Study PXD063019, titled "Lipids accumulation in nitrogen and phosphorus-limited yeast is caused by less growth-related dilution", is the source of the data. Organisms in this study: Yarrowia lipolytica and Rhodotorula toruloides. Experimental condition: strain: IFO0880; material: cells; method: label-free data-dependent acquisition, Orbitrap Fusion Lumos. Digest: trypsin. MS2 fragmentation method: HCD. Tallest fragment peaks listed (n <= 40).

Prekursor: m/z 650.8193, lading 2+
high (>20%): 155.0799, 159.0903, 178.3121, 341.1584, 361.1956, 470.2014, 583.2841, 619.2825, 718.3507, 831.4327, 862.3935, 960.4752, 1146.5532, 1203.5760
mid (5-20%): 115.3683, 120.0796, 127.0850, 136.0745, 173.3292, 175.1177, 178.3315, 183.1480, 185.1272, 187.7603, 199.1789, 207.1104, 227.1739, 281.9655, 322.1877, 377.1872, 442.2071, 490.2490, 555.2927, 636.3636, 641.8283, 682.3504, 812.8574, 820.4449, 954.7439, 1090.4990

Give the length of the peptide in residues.
It contains 10 residues.

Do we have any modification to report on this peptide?
No, none.

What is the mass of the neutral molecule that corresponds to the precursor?
Computed: 1299.624 Da. Method: (m/z − 1.00728) × 2.

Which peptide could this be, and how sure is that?
  PGWEIVEEWR	confident

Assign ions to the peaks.
960.4752 (y7), 831.4327 (y6), 718.3507 (y5), 1203.5760 (y9), 470.2014 (b4), 1146.5532 (y8), 619.2825 (y4), 159.0903 (immonium W), 361.1956 (y2), 155.0799 (b2), 341.1584 (b3), 583.2841 (b5), 682.3504 (b6), 175.1177 (y1), 442.2071 (a4), 555.2927 (a5), 127.0850 (a2)